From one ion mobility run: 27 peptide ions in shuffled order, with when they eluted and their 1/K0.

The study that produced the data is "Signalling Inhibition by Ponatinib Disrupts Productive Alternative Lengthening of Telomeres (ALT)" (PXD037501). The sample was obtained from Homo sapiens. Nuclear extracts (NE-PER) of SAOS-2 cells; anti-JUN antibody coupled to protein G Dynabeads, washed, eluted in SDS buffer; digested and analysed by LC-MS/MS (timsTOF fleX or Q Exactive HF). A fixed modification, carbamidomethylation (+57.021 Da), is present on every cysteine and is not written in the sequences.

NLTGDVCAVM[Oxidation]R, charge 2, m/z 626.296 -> 1/K0 0.864, RT 27.5 min
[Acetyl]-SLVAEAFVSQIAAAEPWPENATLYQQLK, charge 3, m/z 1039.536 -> 1/K0 1.111, RT 94.2 min
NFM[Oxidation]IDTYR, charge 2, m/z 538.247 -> 1/K0 0.823, RT 33.5 min
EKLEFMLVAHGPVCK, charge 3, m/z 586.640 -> 1/K0 0.839, RT 46.2 min
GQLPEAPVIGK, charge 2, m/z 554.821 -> 1/K0 0.814, RT 38.6 min
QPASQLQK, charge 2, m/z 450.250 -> 1/K0 0.760, RT 5.8 min
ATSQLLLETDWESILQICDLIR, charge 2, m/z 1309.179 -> 1/K0 1.312, RT 93.8 min
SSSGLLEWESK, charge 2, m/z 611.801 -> 1/K0 0.860, RT 43.7 min
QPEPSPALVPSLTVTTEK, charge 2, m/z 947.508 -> 1/K0 1.099, RT 61.7 min
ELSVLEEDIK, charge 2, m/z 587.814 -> 1/K0 0.857, RT 49.8 min
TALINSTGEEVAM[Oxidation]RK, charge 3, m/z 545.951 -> 1/K0 0.795, RT 23.7 min
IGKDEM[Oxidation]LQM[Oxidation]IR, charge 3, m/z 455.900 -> 1/K0 0.744, RT 19.7 min
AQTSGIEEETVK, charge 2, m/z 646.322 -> 1/K0 0.877, RT 18.8 min
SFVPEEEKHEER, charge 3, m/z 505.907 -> 1/K0 0.772, RT 12.9 min
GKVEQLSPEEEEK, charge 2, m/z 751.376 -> 1/K0 0.937, RT 14.8 min
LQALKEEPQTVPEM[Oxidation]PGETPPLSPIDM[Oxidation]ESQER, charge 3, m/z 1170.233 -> 1/K0 1.053, RT 56.1 min
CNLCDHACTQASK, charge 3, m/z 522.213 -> 1/K0 0.762, RT 11.7 min
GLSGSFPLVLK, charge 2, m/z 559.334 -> 1/K0 0.842, RT 67.1 min
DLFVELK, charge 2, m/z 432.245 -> 1/K0 0.769, RT 57.6 min
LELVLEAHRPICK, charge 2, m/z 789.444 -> 1/K0 0.999, RT 33.5 min
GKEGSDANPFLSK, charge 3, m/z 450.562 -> 1/K0 0.715, RT 20.6 min
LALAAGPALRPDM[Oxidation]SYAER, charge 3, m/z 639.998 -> 1/K0 0.872, RT 44.2 min
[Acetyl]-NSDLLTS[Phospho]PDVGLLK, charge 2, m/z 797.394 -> 1/K0 1.014, RT 81.4 min
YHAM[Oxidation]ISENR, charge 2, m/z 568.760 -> 1/K0 0.825, RT 10.7 min
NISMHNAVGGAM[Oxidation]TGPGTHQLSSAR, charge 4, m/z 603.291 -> 1/K0 0.846, RT 24.4 min
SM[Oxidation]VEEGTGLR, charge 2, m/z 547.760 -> 1/K0 0.804, RT 14.8 min
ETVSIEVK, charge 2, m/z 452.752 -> 1/K0 0.757, RT 25.2 min